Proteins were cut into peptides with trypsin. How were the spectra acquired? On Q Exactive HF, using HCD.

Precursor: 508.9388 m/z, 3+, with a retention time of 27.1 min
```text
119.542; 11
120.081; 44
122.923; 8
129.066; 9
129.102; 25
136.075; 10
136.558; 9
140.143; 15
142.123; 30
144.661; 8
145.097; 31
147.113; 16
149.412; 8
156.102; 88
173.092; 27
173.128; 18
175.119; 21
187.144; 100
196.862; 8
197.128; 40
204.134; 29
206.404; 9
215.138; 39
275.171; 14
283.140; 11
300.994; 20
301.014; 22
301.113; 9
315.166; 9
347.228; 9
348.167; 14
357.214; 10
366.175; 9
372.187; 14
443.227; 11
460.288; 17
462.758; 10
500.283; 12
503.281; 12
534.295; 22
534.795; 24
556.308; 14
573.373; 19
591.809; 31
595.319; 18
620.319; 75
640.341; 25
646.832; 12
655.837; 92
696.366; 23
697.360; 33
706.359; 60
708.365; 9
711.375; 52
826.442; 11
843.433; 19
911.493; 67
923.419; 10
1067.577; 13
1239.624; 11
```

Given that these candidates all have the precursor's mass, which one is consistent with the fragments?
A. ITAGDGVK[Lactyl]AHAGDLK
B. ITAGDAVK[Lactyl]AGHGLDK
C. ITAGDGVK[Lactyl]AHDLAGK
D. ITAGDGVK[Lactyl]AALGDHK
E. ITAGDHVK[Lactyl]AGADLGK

C = ITAGDGVK[Lactyl]AHDLAGK. A count of matched b and y ions gives 13 for A, 10 for B, 15 for C, 12 for D and 11 for E.

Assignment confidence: 0.90
Fragment ions: int AG 129.066, y1-H2O 129.102, int TA-CO 145.097, y1 147.113, int TA 173.092, a2 187.144, b2-H2O 197.128, y2 204.134, b2 215.138, y3 275.171, int AGDG 301.113, int GVK[Lactyl] 357.214, int HDL 366.175, y5 503.281, y10²⁺ 534.295, y10²⁺ isotope 534.795, y11²⁺ 591.809, y12²⁺ 620.319, y6 640.341, y13-H2O²⁺ 646.832, y13²⁺ 655.837, y14-H2O²⁺ 697.360, y14²⁺ 706.359, y7 711.375, y8 911.493, y10 1067.577, y12 1239.624